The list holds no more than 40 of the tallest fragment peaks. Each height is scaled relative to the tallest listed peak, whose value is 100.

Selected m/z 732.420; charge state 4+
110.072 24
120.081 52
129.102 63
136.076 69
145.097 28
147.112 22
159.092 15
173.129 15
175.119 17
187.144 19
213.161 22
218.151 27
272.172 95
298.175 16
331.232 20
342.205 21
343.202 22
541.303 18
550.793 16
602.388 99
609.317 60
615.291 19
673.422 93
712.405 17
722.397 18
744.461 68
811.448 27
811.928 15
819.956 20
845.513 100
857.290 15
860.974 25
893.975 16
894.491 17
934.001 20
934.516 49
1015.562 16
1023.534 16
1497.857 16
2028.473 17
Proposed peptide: VMHQIISKYPLLNTVETLTAAGTLIAK via the M+1 peak
Match confidence: 90%
Calculated mass: 2924.6409 Da; Share of listed intensity explained: 60%; Source protein: Rho GTPase-activating protein 45 (ARHGAP45, Q92619); Location: 160-186; Observed mass: 2925.651 Da (M+1 peak)
What each peak is: {"immonium H": 110.072, "y1-H2O+": 129.102, "immonium Y": 136.076, "y1+": 147.112, "y2+": 218.151, "y3+": 331.232, "b9++": 550.793, "y6+": 602.388, "b5+": 609.317, "y7+": 673.422, "b12++": 712.405, "b6+": 722.397, "y8+": 744.461, "b14-NH3++": 811.448, "b14++": 819.956, "y9+": 845.513, "b15-NH3++": 860.974, "b16++": 934.001}

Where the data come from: The sample material stems from Homo sapiens. Recorded for this sample: material: peripheral blood mononuclear cells; treatment: inflammatory stimulation plus dexamethasone; extract: cytoplasmic proteins. Protease used: trypsin. Fragmentation type: HCD.